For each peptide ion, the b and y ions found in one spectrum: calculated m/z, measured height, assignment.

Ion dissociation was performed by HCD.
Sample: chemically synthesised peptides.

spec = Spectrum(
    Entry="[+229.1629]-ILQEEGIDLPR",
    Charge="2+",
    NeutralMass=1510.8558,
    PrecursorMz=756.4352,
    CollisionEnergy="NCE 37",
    ions={175.119: (260, "y1"), 272.172: (230, "y2"), 343.254: (420, "b1"), 385.256: (1000, "y3"), 456.338: (250, "b2"), 500.283: (40, "y4"), 584.397: (180, "b3"), 670.388: (180, "y6"), 713.440: (160, "b4"), 799.431: (120, "y7"), 842.482: (150, "b5"), 899.504: (210, "b6"), 928.473: (90, "y8"), 1012.588: (70, "b7"), 1056.532: (110, "y9"), 1127.615: (600, "b8"), 1169.616: (340, "y10"), 1240.699: (70, "b9")}
)

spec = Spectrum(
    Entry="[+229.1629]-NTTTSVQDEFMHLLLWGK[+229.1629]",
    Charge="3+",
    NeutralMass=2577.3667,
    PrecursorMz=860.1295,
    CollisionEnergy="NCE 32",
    ions={344.213: (50, "b1"), 376.276: (310, "y1"), 433.297: (750, "y2"), 445.261: (30, "b2"), 546.308: (50, "b3"), 548.347: (170, "y7 2+"), 613.868: (40, "y8 2+"), 619.377: (930, "y3"), 647.356: (100, "b4"), 732.461: (700, "y4"), 734.388: (80, "b5"), 751.923: (30, "y10 2+"), 810.880: (1000, "b12 2+"), 833.457: (230, "b6"), 845.545: (770, "y5"), 867.422: (670, "b13 2+"), 923.964: (560, "b14 2+"), 958.629: (410, "y6"), 961.515: (110, "b7"), 966.516: (40, "y14 2+"), 980.506: (300, "b15 2+"), 1076.542: (200, "b8"), 1095.688: (190, "y7"), 1102.056: (30, "b17 2+"), 1205.585: (220, "b9"), 1226.728: (40, "y8"), 1352.653: (240, "b10"), 1483.694: (340, "b11")}
)

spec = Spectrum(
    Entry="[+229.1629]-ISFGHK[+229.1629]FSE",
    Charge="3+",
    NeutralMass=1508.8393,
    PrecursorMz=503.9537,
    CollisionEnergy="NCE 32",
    ions={148.060: (60, "y1"), 235.092: (40, "y2"), 343.254: (70, "b1"), 382.161: (30, "y3"), 386.221: (490, "b5 2+"), 430.286: (140, "b2"), 438.742: (120, "y5 2+"), 467.253: (30, "y6 2+"), 564.850: (370, "b6 2+"), 577.355: (130, "b3"), 584.303: (20, "y8 2+"), 634.376: (1000, "b4"), 638.384: (50, "b7 2+"), 739.419: (350, "y4"), 771.435: (30, "b5"), 876.478: (50, "y5"), 933.499: (40, "y6")}
)

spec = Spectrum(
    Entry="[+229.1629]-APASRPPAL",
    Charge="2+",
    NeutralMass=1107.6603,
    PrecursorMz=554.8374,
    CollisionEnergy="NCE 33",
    ions={300.192: (90, "y3"), 301.207: (1000, "b1"), 356.719: (280, "b5 2+"), 397.245: (690, "y4"), 404.737: (50, "y8 2+"), 405.245: (50, "b6 2+"), 453.772: (10, "b7 2+"), 469.297: (80, "b3"), 489.290: (80, "b8 2+"), 556.329: (60, "b4"), 640.378: (30, "y6"), 711.415: (30, "y7"), 712.430: (120, "b5"), 808.468: (780, "y8"), 809.483: (300, "b6")}
)

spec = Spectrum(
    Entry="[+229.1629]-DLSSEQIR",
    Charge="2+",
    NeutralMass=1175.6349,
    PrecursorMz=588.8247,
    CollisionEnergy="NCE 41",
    ions={175.119: (1000, "y1"), 288.203: (120, "y2"), 345.197: (660, "b1"), 416.262: (320, "y3"), 458.281: (250, "b2"), 545.313: (410, "b3"), 632.345: (490, "b4"), 719.368: (190, "y6"), 761.388: (570, "b5"), 832.452: (660, "y7"), 889.446: (340, "b6")}
)

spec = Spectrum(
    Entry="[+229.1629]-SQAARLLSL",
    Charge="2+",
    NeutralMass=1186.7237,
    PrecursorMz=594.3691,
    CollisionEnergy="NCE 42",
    ions={132.102: (191, "y1"), 219.134: (485, "y2"), 317.202: (294, "b1"), 332.218: (29, "y3"), 372.222: (956, "b5 2+"), 428.764: (206, "b6 2+"), 445.261: (500, "b2"), 485.306: (250, "b7 2+"), 516.298: (1000, "b3"), 528.822: (309, "b8 2+"), 587.335: (485, "b4"), 601.403: (59, "y5"), 672.440: (88, "y6"), 743.477: (147, "y7"), 856.520: (29, "b6"), 871.536: (177, "y8")}
)

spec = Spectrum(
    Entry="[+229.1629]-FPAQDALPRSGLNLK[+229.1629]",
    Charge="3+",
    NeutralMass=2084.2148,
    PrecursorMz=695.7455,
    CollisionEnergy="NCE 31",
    ions={376.276: (60, "y1"), 377.239: (420, "b1"), 489.360: (30, "y2"), 545.328: (30, "b3"), 557.351: (70, "y8 2+"), 603.403: (30, "y3"), 613.348: (40, "b9 2+"), 649.411: (1000, "y10 2+"), 656.864: (20, "b10 2+"), 673.387: (20, "b4"), 706.925: (30, "y11 2+"), 716.487: (10, "y4"), 770.954: (40, "y12 2+"), 773.508: (30, "y5"), 788.414: (390, "b5"), 798.938: (20, "b13 2+"), 806.473: (30, "y13 2+"), 854.999: (840, "y14 2+"), 859.451: (70, "b6"), 972.535: (80, "b7"), 1113.694: (20, "y8")}
)

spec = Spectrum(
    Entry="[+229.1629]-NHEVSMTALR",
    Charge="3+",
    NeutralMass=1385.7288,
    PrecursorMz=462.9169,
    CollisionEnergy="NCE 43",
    ions={175.119: (400, "y1"), 241.140: (310, "b2 2+"), 288.203: (50, "y2"), 305.661: (260, "b3 2+"), 344.213: (1000, "b1"), 355.195: (30, "b4 2+"), 359.240: (80, "y3"), 398.711: (20, "b5 2+"), 460.288: (160, "y4"), 481.272: (650, "b2"), 591.328: (70, "y5"), 610.315: (130, "b3"), 678.360: (210, "y6"), 709.383: (20, "b4"), 777.429: (60, "y7")}
)

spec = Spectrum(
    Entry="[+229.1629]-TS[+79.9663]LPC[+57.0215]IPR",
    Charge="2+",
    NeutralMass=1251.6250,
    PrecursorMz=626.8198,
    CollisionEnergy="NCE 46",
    ions={175.119: (620, "y1"), 272.172: (1000, "y2"), 321.673: (30, "y5 2+"), 331.218: (400, "b1"), 385.256: (160, "y3"), 498.216: (80, "b2"), 545.286: (80, "y4"), 611.300: (60, "b3"), 642.339: (580, "y5"), 708.353: (30, "b4"), 755.423: (160, "y6"), 868.384: (10, "b5")}
)

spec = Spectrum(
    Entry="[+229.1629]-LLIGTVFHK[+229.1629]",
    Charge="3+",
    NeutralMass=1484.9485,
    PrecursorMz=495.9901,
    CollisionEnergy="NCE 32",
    ions={257.171: (970, "y2 2+"), 330.705: (600, "y3 2+"), 343.254: (70, "b1"), 376.276: (820, "y1"), 380.239: (70, "y4 2+"), 430.763: (30, "y5 2+"), 456.338: (210, "b2"), 459.274: (30, "y6 2+"), 513.335: (1000, "y2"), 515.816: (30, "y7 2+"), 555.847: (60, "b8 2+"), 569.422: (190, "b3"), 572.358: (30, "y8 2+"), 626.444: (270, "b4"), 660.403: (610, "y3"), 727.492: (830, "b5"), 759.471: (60, "y4"), 826.560: (530, "b6"), 860.519: (10, "y5"), 917.541: (40, "y6"), 973.628: (270, "b7")}
)

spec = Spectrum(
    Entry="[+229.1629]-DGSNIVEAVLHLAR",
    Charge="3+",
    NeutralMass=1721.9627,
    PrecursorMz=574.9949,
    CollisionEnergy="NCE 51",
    ions={175.119: (160, "y1"), 246.156: (70, "y2"), 248.653: (40, "y4 2+"), 345.197: (110, "b1"), 359.240: (80, "y3"), 402.219: (110, "b2"), 489.251: (280, "b3"), 496.299: (90, "y4"), 603.294: (1000, "b4"), 609.383: (70, "y5"), 708.452: (30, "y6"), 716.378: (210, "b5"), 779.489: (40, "y7"), 815.446: (40, "b6"), 908.531: (40, "y8"), 944.489: (30, "b7"), 1007.600: (10, "y9")}
)

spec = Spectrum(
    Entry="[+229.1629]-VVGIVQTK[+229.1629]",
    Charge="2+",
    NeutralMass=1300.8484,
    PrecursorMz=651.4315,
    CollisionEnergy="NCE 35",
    ions={329.239: (1000, "b1"), 376.276: (380, "y1"), 428.307: (420, "b2"), 477.323: (410, "y2"), 485.328: (640, "b3"), 598.413: (520, "b4"), 605.382: (420, "y3"), 697.481: (320, "b5"), 704.450: (430, "y4"), 817.534: (100, "y5"), 825.540: (180, "b6"), 874.556: (410, "y6"), 926.587: (60, "b7"), 973.624: (480, "y7")}
)

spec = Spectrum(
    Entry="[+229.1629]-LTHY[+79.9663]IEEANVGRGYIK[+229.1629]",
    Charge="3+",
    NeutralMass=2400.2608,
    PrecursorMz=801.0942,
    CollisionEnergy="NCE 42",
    ions={291.184: (90, "b3 2+"), 343.254: (630, "b1"), 376.276: (1000, "y1"), 412.699: (350, "b4 2+"), 444.302: (310, "b2"), 461.787: (60, "y6 2+"), 469.241: (110, "b5 2+"), 489.360: (260, "y2"), 533.762: (200, "b6 2+"), 581.361: (300, "b3"), 598.284: (100, "b7 2+"), 603.861: (190, "y9 2+"), 652.423: (70, "y3"), 668.383: (140, "y10 2+"), 709.445: (340, "y4"), 789.446: (70, "y12 2+"), 824.391: (110, "b4"), 910.961: (60, "y13 2+"), 1030.014: (80, "y15 2+"), 1206.716: (60, "y9")}
)

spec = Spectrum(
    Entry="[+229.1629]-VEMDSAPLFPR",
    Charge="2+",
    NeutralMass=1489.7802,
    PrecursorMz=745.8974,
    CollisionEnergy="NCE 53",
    ions={175.119: (687, "y1"), 272.172: (485, "y2"), 329.239: (606, "b1"), 419.240: (61, "y3"), 458.281: (707, "b2"), 532.324: (20, "y4"), 589.322: (202, "b3"), 629.377: (61, "y5"), 700.414: (20, "y6"), 704.349: (1000, "b4"), 787.446: (61, "y7"), 791.381: (434, "b5"), 862.418: (91, "b6")}
)